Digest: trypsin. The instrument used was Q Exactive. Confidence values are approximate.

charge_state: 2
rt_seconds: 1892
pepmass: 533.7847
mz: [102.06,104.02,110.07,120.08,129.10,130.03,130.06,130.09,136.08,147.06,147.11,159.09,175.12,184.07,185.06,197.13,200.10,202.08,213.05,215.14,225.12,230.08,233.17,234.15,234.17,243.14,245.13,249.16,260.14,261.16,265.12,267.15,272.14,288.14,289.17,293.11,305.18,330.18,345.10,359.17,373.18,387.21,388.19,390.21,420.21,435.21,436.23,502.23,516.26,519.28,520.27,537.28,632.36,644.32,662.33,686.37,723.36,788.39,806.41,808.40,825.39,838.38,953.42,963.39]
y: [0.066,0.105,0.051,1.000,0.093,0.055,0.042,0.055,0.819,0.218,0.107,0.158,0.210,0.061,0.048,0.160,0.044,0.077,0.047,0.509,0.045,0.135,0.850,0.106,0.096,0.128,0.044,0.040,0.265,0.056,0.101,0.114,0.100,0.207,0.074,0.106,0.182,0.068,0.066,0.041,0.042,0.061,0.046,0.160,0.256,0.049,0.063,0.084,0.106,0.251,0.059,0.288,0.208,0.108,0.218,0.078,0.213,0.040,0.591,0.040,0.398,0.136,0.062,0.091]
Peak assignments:
y1+	147.11
y2+	234.15
y3+	305.18
y4+	420.21
y5+	519.28
y5++	260.14
y6+	632.36
y7+	806.41
b2+	261.16
b3+	435.21
y1-H2O+	129.10
y1-NH3+	130.09
y7-H2O+	788.39
a2+	233.17
internal-C[+71.0371]IV	387.21
internal-C[+71.0371]IVD	502.23
imm(F)	120.08
Ranked matches:
  FIC[+71.0371]IVDASK, probability 99%
Mods: propionamide on C3
Elemental formula: C48H79N11O14S
Precursor error: +1.9 ppm
Intensity explained: 41%
Backbone bonds with an ion: 7 of 8
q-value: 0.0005
Observed mass: 1065.555 Da
Order not fixed by the main ion series: F1-I2
Likely co-fragmented peptide: NDDWFTNR (2+, m/z 534.23): y1+ 175.12, b2+ 230.08, b3+ 345.10, y3+ 390.21, y4+ 537.28, y5+ 723.36, y7+ 953.42